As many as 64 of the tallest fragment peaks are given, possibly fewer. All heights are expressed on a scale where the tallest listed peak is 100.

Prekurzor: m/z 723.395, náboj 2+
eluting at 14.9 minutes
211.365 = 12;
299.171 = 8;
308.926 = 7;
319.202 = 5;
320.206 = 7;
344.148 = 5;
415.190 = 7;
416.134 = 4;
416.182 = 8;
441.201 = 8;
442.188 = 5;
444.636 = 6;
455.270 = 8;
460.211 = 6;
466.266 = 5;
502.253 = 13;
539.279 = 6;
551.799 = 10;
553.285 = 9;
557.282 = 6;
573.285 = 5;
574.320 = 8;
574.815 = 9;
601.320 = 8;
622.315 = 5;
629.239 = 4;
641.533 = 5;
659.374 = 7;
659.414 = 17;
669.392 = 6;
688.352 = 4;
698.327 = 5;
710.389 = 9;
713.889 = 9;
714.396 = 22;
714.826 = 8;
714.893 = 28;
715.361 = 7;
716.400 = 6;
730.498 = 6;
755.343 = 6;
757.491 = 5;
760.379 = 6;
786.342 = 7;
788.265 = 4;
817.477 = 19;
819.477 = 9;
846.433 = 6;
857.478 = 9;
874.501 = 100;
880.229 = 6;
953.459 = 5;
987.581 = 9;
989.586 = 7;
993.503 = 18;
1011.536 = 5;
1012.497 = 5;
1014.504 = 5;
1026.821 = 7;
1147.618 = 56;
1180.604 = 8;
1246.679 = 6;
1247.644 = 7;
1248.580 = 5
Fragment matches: 874.501: y9, 1147.618: y11, 714.893: parent-17(2+), 714.396: parent-18(2+), 817.477: y8, 659.414: y6, 857.478: y9-17, 987.581: y10, 299.171: b3, 574.320: y11(2+), 659.374: y13(2+), 1246.679: y12, 319.202: y3, 1014.504: b10, 698.327: b7-18
Match: QAVC[Carbamidomethyl]IGSALNITAK
Conf.: 99%
PTMs: carbamidomethylation on C4; Chemical formula: C61H108N18O20S; Calculated mass: 1444.7708 Da; Matched intensity: 47%; Bonds covered: 9 of 13; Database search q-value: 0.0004; Neutral mass: 1444.775 Da; Residues whose order the peaks leave open: S7-A8, L9-N10, T12-K14

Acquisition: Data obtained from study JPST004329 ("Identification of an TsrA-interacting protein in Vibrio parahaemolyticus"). The proteins had been digested by trypsin.